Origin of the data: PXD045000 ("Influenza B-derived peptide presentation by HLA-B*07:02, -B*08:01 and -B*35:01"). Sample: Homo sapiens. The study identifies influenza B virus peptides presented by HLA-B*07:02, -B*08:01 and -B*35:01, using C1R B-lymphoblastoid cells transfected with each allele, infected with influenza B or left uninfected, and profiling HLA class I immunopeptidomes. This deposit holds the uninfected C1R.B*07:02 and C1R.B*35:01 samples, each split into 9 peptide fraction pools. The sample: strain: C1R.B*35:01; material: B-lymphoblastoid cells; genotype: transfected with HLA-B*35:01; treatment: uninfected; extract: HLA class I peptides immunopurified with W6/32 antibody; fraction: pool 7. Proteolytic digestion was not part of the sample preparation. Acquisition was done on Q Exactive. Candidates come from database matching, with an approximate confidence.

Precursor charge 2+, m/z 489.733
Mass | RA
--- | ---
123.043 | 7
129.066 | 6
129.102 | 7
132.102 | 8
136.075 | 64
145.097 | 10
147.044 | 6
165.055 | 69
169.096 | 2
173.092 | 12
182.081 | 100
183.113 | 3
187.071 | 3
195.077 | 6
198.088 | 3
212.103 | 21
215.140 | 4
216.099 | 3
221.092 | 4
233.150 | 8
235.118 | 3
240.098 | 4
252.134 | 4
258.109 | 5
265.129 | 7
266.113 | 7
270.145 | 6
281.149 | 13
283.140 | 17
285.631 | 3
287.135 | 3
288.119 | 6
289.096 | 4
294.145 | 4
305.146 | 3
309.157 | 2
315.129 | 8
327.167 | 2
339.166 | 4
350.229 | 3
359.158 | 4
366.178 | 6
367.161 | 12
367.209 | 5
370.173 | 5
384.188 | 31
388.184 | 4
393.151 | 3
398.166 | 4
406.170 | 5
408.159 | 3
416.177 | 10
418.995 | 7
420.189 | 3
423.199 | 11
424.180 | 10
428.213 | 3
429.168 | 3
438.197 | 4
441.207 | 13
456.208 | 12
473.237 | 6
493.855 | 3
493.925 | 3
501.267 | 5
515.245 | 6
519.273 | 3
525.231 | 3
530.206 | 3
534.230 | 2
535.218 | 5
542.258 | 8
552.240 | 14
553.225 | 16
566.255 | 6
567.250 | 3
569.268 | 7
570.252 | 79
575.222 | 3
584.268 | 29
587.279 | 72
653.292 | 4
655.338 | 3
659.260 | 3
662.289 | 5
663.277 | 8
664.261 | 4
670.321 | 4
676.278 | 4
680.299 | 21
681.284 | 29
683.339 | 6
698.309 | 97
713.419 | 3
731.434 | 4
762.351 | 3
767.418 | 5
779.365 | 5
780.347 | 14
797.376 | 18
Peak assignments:
182.081  y1
698.309  b7
570.252  b6
136.075  Y immonium
384.188  b4
584.268  int. PATGEQ
681.284  b7-NH3
680.299  b7-H2O
212.103  b2
797.376  b8
283.140  b3
553.225  b6-NH3
780.347  b8-NH3
552.240  b6-H2O
281.149  y2
441.207  b5
367.161  b4-NH3
456.208  int. PATGE
173.092  int. AT
423.199  b5-H2O
416.177  int. TGEQ
145.097  int. AT-CO
424.180  b5-NH3
542.258  a6
315.129  int. GEQ
266.113  b3-NH3
265.129  b3-H2O
195.077  b2-NH3
366.178  b4-H2O
288.119  int. TGE
270.145  int. PAT
779.365  b8-H2O
258.109  int. EQ
359.158  int. ATGE
240.098  int. EQ-H2O
252.134  int. PAT-H2O
187.071  int. GE
327.167  int. PATG
169.096  int. PA
Match: NPATGEQVY
Confidence in the match: 0.99
Competing matches: none in contention
Molecular formula: C42H63N11O16
Bond coverage: 7 of 8
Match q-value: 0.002
From protein: Glutamate receptor ionotropic, NMDA 2A (GRIN2A, Q12879)
Location: 1259-1267
Taxon: Homo sapiens
Neutral mass: 977.451 Da
Residues whose order the peaks leave open: N1-P2